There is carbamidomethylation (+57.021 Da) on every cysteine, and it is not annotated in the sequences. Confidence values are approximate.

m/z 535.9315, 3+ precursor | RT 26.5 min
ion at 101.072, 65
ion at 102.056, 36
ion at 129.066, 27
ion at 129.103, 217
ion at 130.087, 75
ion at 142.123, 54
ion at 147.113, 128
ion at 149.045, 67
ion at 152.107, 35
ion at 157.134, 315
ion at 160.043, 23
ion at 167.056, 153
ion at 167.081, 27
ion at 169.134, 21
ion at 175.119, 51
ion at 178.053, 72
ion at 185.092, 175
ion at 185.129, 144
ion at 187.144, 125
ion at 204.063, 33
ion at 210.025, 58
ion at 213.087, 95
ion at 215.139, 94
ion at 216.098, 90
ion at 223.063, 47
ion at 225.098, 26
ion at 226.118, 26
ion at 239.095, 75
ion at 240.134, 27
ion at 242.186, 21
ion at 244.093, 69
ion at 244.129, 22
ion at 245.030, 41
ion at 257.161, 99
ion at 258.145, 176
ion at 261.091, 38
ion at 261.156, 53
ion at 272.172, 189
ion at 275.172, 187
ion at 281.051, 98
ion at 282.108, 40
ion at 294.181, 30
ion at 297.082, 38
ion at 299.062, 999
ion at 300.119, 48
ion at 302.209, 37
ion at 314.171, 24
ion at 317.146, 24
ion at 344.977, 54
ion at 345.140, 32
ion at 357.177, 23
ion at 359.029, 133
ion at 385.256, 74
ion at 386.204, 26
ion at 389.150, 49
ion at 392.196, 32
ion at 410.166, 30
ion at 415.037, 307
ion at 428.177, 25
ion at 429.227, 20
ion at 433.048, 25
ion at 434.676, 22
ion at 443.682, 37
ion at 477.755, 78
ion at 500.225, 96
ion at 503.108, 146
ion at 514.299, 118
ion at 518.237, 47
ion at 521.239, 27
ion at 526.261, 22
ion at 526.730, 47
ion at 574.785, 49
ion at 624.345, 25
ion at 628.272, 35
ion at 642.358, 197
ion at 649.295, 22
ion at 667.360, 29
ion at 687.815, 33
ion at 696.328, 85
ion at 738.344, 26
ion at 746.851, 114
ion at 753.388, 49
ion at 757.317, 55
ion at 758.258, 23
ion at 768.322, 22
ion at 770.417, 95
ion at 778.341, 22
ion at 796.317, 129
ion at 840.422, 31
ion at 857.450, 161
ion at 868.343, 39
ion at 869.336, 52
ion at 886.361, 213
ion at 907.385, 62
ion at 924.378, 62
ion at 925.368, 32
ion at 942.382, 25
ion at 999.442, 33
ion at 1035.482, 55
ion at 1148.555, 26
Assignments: 129.10: y1-H2O; 147.11: y1; 187.14: a2; 746.85: y12++; 215.14: b2; 696.33: y11++; 130.09: y1-NH3; 101.07: imm(Q); 907.39: y7; 1035.48: y8; 261.16: y2; 574.79: y9++; 102.06: imm(E); 687.82: y11-NH3++; 392.20: y3; 521.24: y4; 738.34: y12-NH3++; 1148.56: y9; 778.34: y6; 649.30: y5; 244.13: y2-NH3
Best candidate: LTNELKEEQEMNK [0.90]
Formula: C66H112N18O26S | Precursor mass error: +0.7 ppm | Matched intensity: 17% | Bond coverage: 11 of 12 | Protein: BRCA1-associated protein (BRAP, Q7Z569) | Position in protein: 483-495 | Observed mass: 1604.773 Da
Likely interfering peptide: DPSQQELPR (2+), giving 175.12: y1; 213.09: b2; 272.17: y2; 300.12: b3; 385.26: y3; 428.18: b4; 514.30: y4; 642.36: y5; 770.42: y6; 857.45: y7

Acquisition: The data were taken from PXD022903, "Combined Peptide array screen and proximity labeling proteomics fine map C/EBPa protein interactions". The sample was obtained from Homo sapiens. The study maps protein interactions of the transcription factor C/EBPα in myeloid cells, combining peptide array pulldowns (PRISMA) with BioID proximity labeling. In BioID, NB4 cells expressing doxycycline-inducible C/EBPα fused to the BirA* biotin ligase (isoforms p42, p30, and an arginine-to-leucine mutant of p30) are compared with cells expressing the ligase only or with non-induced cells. Experimental condition: strain: NB4; material: cells; extract: neutravidin pulldown of biotinylated proteins; method: BioID, label-free DDA, Q Exactive HF-X. Digest: trypsin. Spectra were acquired by HCD fragmentation.